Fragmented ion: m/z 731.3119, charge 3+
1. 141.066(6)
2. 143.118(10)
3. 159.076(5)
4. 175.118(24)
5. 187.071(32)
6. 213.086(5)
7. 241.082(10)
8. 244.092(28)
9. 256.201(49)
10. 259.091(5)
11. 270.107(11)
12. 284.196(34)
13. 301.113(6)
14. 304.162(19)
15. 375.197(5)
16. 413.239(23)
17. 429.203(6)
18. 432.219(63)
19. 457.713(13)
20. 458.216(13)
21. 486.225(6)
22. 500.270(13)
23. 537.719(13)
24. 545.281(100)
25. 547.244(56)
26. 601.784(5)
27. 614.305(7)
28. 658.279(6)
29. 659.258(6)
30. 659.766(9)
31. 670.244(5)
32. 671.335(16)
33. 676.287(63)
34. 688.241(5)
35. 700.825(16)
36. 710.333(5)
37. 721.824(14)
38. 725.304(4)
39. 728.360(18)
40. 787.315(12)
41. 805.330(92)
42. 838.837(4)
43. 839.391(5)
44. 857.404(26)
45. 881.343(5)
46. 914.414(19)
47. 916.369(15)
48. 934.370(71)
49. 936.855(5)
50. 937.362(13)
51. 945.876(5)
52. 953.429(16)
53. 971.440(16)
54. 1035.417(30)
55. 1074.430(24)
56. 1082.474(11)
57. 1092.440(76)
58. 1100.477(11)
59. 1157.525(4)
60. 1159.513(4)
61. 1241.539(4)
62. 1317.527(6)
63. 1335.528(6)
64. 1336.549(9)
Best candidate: [Acetyl]-KLESGGGGEGGEGTEEEDGAER (almost certain, 99%)
Modifications: acetylation on the N-terminus
Calculated monoisotopic mass: 2190.9149 Da
Precursor mass error: -0.5 ppm
Explained intensity: 82%
Bonds covered: 19 of 21
Source protein: Protein arginine N-methyltransferase 6 (PRMT6, Q96LA8)
Protein positions: 8-29
Precursor neutral mass: 2190.914 Da
Order not fixed by the main ion series: K1-L2
Fragment ions:
1. 141.066(6) "internal GT-H2O"
2. 143.118(10) "a1"
3. 159.076(5) "internal GT"
4. 175.118(24) "y1"
5. 187.071(32) "internal GE"
6. 213.086(5) "unassigned"
7. 241.082(10) "internal EE-H2O"
8. 244.092(28) "internal GGE"
9. 256.201(49) "a2"
10. 259.091(5) "internal EE"
11. 270.107(11) "unassigned"
12. 284.196(34) "b2"
13. 301.113(6) "internal GGGE"
14. 304.162(19) "y2"
15. 375.197(5) "y3"
16. 413.239(23) "b3"
17. 429.203(6) "b9(2+)"
18. 432.219(63) "y4"
19. 457.713(13) "b10(2+)"
20. 458.216(13) "b10(2+) 13C"
21. 486.225(6) "b11(2+)"
22. 500.270(13) "b4"
23. 537.719(13) "y10-H2O(2+)"
24. 545.281(100) "unassigned"
25. 547.244(56) "y5"
26. 601.784(5) "unassigned"
27. 614.305(7) "b6"
28. 658.279(6) "y6-H2O"
29. 659.258(6) "y6-NH3"
30. 659.766(9) "unassigned"
31. 670.244(5) "unassigned"
32. 671.335(16) "b7"
33. 676.287(63) "y6"
34. 688.241(5) "unassigned"
35. 700.825(16) "unassigned"
36. 710.333(5) "unassigned"
37. 721.824(14) "unassigned"
38. 725.304(4) "precursor-H2O(3+)"
39. 728.360(18) "b8"
40. 787.315(12) "y7-H2O"
41. 805.330(92) "y7"
42. 838.837(4) "unassigned"
43. 839.391(5) "b9-H2O"
44. 857.404(26) "b9"
45. 881.343(5) "y19-H2O(2+)"
46. 914.414(19) "b10"
47. 916.369(15) "y8-H2O"
48. 934.370(71) "y8"
49. 936.855(5) "unassigned"
50. 937.362(13) "unassigned"
51. 945.876(5) "unassigned"
52. 953.429(16) "b11-H2O"
53. 971.440(16) "b11"
54. 1035.417(30) "y9"
55. 1074.430(24) "y10-H2O"
56. 1082.474(11) "b12-H2O"
57. 1092.440(76) "y10"
58. 1100.477(11) "b12"
59. 1157.525(4) "unassigned"
60. 1159.513(4) "unassigned"
61. 1241.539(4) "b14-NH3"
62. 1317.527(6) "y13-H2O"
63. 1335.528(6) "y13"
64. 1336.549(9) "unassigned"

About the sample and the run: The material is from Homo sapiens. Sample conditions: run type: fraction series; strain: Jurkat; material: cell lysate; extract: ubiquitinated peptides (COFRADIC enrichment); method: Q Exactive. The peptides come from proteins digested with trypsin. For these spectra the fragmentation method was HCD.